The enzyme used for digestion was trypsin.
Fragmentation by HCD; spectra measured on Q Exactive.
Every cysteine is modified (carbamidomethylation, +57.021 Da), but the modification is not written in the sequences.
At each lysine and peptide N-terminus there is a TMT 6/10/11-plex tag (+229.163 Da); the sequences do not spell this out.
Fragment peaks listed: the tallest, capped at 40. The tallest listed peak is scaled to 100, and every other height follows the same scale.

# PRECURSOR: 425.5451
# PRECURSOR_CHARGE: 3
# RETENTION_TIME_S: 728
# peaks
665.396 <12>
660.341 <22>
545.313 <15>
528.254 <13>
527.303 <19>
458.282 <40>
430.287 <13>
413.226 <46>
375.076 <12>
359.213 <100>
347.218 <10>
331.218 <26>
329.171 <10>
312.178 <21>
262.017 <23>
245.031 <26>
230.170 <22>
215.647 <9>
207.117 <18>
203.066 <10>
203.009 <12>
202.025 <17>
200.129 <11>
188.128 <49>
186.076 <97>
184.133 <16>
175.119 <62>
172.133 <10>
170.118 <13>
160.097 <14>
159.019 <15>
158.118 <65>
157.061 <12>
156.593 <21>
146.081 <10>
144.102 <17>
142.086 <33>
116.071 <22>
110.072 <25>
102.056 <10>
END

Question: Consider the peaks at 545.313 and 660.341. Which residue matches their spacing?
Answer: The spacing of 115.028 matches aspartate (D), whose residue mass is 115.027.

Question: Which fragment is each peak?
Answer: {"175.119": "y(1)+ +R", "312.178": "y(2)+ +H", "156.593": "y(2)++", "413.226": "y(3)+ +T", "207.117": "y(3)++", "528.254": "y(4)+ +D", "359.213": "b(1)+ +E", "458.282": "b(2)+ +V", "545.313": "b(3)+ +S", "660.341": "b(4)+ +D", "527.303": "b(3)-H2O+", "331.218": "a(1)+", "430.287": "a(2)+", "203.066": "internal-SD", "102.056": "imm(E)", "110.072": "imm(H)", "230.170": "cleaved tag"}

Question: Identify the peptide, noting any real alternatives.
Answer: EVSDSDTHR
Reliability: 99%

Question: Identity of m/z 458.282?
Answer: m/z: 458.282 | Ion: b(2)+ | Description: the first 2 residues (EV), charge 1+